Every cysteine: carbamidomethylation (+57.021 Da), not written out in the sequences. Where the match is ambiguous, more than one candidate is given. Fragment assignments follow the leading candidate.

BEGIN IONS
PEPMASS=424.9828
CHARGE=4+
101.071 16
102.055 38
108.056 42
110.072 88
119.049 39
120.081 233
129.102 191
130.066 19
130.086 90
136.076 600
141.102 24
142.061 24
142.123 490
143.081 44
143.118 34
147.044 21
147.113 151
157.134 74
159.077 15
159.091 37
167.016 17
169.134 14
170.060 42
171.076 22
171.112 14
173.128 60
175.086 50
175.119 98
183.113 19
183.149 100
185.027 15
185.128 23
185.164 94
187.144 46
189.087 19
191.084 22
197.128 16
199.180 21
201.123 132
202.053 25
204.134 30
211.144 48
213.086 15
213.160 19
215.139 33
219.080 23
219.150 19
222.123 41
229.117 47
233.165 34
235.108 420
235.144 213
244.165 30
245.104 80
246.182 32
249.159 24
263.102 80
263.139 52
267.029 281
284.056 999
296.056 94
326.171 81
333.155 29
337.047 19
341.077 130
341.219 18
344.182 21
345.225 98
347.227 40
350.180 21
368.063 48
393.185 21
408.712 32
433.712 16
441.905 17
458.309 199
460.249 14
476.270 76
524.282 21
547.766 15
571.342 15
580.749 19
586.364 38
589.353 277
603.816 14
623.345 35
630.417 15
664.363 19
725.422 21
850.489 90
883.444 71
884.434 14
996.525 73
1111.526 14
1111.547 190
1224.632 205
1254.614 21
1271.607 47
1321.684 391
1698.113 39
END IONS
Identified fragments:
  101.071 imm. Q
  102.055 imm. E
  110.072 imm. H
  129.102 y1-H2O
  130.086 y1-NH3
  136.076 imm. Y
  147.113 y1
  204.134 y2
  235.144 a2
  263.139 b2
  326.171 internal PLD
  433.712 y7-NH3^2+
  476.270 b8^2+
  547.766 y9-NH3^2+
  586.364 b5
  603.816 y10-H2O^2+
  883.444 y7
  996.525 y8
  1111.547 y9
  1224.632 y10
  1321.684 y11
Best candidate: YVLPLDIHREEQGK [99%]
Molecular formula: C76H121N21O23
Monoisotopic mass: 1695.8944 Da
Precursor mass error: +4.5 ppm
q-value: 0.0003
Observed mass: 1695.902 Da
Order not shown by the fragments: Y1-V2, R9-Q12

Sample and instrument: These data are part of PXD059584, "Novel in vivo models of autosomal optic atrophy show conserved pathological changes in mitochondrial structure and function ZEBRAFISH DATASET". This sample is of Danio rerio origin. Proteins were subjected to digestion with trypsin. The instrument in this experiment was Q Exactive. Fragment peaks have been charge-reduced to 1+ wherever their charge could be determined.